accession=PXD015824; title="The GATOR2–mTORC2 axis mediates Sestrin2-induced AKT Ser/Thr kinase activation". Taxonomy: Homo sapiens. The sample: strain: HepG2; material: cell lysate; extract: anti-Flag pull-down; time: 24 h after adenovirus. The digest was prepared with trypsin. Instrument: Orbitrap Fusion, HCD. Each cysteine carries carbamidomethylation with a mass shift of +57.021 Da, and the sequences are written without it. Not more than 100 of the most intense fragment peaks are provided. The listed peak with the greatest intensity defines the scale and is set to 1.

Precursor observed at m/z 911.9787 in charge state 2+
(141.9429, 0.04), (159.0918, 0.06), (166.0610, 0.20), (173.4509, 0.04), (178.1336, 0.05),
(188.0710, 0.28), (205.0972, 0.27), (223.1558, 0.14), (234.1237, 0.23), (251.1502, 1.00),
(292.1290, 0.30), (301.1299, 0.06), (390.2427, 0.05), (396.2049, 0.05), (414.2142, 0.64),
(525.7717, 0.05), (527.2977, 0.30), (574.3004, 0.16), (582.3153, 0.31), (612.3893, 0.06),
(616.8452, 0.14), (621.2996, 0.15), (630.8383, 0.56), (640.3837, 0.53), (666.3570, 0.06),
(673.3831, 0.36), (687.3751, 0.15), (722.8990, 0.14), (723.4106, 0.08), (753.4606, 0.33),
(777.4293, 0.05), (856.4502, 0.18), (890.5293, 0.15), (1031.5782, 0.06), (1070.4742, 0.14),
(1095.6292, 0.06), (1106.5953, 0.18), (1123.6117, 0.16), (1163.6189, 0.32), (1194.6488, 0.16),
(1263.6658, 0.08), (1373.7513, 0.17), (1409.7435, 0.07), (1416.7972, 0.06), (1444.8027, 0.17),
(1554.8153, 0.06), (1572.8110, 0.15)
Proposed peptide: LHYLLLHTDGPLASSW (very high, 99%)
Formula: C86H127N21O23; Monoisotopic mass: 1821.9414 Da; Precursor mass error: +0.8 ppm; Matched intensity: 71%; Backbone bonds with an ion: 13 of 15; From protein: Sestrin-2 (SESN2, P58004); Protein positions: 96-111; Protein's organism: Homo sapiens; Specificity: one end was not made by the enzyme
Peak annotations: y1 at 205.10 | y2 at 292.13 | y10 at 1070.47 | y13 at 1409.74 | y14 at 1572.81 | b2 at 251.15 | b3 at 414.21 | b4 at 527.30 | b5 at 640.38 | b6 at 753.46 | b7 at 890.53 | b9 at 1106.60 | b10 at 1163.62 | b10++ at 582.32 | b11++ at 630.84 | b12 at 1373.75 | b12++ at 687.38 | b13 at 1444.80 | b13++ at 722.90 | y14-H2O at 1554.82 | b3-H2O at 396.20 | a2 at 223.16 | a5 at 612.39 | a13 at 1416.80 | int HY at 301.13 | immonium W at 159.09